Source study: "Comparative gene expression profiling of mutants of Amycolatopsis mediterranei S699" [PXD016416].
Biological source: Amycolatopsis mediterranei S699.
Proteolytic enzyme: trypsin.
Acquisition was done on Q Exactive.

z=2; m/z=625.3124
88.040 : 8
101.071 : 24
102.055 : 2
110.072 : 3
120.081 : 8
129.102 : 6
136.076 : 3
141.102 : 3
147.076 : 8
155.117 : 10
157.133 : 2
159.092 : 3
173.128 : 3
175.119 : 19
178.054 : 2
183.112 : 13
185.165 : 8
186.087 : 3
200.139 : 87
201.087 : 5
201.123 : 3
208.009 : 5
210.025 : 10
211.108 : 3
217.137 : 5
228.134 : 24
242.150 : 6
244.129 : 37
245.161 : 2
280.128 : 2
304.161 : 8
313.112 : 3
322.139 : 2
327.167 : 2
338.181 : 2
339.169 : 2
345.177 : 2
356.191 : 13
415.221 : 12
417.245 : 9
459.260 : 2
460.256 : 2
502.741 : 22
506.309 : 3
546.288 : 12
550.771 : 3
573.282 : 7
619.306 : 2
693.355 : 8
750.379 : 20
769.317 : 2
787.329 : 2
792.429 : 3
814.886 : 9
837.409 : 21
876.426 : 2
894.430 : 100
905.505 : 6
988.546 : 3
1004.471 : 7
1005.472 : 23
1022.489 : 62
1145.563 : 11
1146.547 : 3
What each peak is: 894.43 [y_8], 200.14 [a_2], 1022.49 [y_9], 228.13 [b_2], 101.07 [imm(Q)], 502.74 [y_9-H2O²⁺], 837.41 [y_7], 750.38 [y_6], 175.12 [y_1], 356.19 [b_3], 546.29 [y_4], 417.25 [y_3], 304.16 [y_2], 693.36 [y_5], 120.08 [imm(F)], 1004.47 [y_9-H2O], 242.15 [internal LQ], 211.11 [b_2-NH3], 186.09 [internal QG], 339.17 [b_3-NH3], 876.43 [y_8-H2O], 338.18 [b_3-H2O], 102.06 [imm(E)]
Candidates, best first:
1. NLQGSGFEIER [99%]
PTMs: none
Elemental formula: C53H84N16O19
Monoisotopic mass: 1248.6099 Da
Precursor mass error: +0.3 ppm
Share of listed intensity explained: 66%
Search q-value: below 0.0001
Protein match: Glutamine synthetase (RAM_06235, A0A9R0NSC7)
Location: 201-211
Organism: Amycolatopsis mediterranei